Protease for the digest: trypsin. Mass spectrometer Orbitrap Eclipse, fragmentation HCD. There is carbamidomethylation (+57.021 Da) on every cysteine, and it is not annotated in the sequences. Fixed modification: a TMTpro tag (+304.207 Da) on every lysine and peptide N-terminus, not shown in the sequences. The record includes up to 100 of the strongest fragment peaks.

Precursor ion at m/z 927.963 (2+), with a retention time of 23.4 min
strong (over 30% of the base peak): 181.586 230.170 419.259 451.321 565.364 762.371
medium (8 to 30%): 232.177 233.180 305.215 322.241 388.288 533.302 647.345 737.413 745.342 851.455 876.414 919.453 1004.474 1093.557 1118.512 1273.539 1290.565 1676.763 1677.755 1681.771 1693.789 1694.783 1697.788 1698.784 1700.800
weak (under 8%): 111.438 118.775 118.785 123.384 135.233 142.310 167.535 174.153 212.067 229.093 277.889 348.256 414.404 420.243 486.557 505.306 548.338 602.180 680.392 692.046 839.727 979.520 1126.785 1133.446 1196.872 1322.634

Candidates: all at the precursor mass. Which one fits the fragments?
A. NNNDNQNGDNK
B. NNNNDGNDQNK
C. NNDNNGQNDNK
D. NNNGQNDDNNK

A
Tally of matched b and y ions: 16 for A, 9 for B, 11 for C and 7 for D.

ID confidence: 0.99
Marked peaks:
- 229.09: internal NN
- 305.22: whole tag
- 419.26: b1
- 451.32: y1
- 505.31: a2
- 533.30: b2
- 548.34: y2-17
- 565.36: y2
- 647.35: b3
- 680.39: y3
- 737.41: y4
- 745.34: b4-17
- 762.37: b4
- 851.46: y5
- 876.41: b5
- 919.45: p-17(2+)
- 979.52: y6
- 1004.47: b6
- 1093.56: y7
- 1118.51: b7
- 1273.54: b9-17
- 1290.57: b9
- 1322.63: y9